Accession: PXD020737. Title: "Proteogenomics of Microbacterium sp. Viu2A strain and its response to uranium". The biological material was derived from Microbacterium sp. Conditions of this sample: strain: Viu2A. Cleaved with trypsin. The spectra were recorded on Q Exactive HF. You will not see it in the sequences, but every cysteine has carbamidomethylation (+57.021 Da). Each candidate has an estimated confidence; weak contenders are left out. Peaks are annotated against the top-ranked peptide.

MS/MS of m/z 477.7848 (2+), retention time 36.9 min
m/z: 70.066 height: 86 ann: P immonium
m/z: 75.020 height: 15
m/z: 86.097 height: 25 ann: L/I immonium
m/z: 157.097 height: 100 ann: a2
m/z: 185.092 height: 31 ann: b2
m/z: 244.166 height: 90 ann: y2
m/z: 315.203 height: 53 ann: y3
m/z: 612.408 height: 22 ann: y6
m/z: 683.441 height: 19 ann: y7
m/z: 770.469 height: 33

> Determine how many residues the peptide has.
10 residues in total.

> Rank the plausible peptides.
- SPSAAIIAPK (prob. 0.99)

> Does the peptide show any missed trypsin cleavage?
None.

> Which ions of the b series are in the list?
b2.

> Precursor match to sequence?
The m/z should be 477.7846 in theory, so the error is +0.5 ppm.